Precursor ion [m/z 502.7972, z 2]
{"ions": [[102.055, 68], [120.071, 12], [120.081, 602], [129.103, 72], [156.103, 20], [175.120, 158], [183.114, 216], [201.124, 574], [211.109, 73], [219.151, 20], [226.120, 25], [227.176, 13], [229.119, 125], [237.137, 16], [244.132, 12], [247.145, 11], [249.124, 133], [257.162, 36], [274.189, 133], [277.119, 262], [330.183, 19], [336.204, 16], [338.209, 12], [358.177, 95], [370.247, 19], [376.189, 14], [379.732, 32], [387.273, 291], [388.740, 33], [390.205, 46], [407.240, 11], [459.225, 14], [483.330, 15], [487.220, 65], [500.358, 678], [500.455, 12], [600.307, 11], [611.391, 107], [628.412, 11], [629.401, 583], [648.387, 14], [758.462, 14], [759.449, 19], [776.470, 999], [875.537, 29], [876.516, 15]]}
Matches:
1. EVFELLVR (very high, 99%)
Mods: none | Elemental formula: C47H77N11O13 | Calculated monoisotopic mass: 1003.5702 Da | Error: +9.6 ppm | Explained intensity: 91% | Bond coverage: 7 of 7 | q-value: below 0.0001 | Protein: Vitamin B12-dependent ribonucleotide reductase (DVU_3379, Q725P5) | Residues: 268-275 | Species: Nitratidesulfovibrio vulgaris
Assignments:
102.055,a1
120.081,immonium F
175.120,y1
201.124,a2
211.109,b2-H2O
219.151,int. VF-CO
227.176,int. LL
229.119,b2
247.145,int. VF
249.124,int. FE-CO
257.162,y2-NH3
274.189,y2
277.119,int. FE
358.177,b3-H2O
370.247,y3-NH3
376.189,b3
379.732,y6-H2O++
387.273,y3
388.740,y6++
390.205,int. FEL
483.330,y4-NH3
487.220,b4-H2O
500.358,y4
600.307,b5-H2O
611.391,y5-H2O
629.401,y5
758.462,y6-H2O
759.449,y6-NH3
776.470,y6
875.537,y7

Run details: The study covers Nitratidesulfovibrio vulgaris str. Hildenborough and Methanococcus maripaludis S2. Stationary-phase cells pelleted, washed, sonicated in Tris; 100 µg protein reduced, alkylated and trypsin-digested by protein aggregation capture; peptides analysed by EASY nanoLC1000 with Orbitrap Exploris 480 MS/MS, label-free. Sample details: material: whole cells; medium: CCMA medium, anaerobic, 37 °C; time: stationary phase. Digestion of the proteins employed trypsin. The measurements used Orbitrap Exploris 480 as the mass spectrometer and HCD for fragmentation.